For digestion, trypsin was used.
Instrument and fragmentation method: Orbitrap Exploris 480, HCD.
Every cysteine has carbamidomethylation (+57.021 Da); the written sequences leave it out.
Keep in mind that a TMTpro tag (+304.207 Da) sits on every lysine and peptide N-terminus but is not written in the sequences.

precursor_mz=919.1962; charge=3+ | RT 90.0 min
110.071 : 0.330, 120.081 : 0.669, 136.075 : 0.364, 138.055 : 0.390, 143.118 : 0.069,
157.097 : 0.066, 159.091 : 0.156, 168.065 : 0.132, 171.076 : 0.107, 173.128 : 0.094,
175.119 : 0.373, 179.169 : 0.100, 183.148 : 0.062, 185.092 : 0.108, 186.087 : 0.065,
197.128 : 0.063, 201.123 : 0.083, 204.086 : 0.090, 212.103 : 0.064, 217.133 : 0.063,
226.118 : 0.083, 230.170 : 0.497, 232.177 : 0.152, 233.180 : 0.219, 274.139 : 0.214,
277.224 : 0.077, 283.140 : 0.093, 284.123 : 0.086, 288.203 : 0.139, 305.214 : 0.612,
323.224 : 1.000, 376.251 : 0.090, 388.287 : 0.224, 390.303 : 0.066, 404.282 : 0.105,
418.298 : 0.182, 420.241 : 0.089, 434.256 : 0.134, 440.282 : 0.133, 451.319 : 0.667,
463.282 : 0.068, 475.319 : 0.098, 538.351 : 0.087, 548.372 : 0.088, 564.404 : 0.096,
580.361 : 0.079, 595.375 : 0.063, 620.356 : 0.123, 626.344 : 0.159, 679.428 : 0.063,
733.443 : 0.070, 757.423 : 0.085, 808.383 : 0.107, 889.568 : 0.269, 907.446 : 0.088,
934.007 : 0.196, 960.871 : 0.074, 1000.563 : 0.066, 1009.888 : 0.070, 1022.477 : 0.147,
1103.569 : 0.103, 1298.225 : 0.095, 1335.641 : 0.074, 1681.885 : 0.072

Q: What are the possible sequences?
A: EMQDVDLAEVKPLVEK
Conf.: 99%

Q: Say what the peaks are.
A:
* 451.32 = y1
* 305.21 = tag ion
* 889.57 = y5
* 934.01 = b11(2+)
* 1022.48 = b6
* 434.26 = b1
* 808.38 = b4
* 907.45 = b5
* 580.36 = y2
* 1335.64 = b9
* 679.43 = y3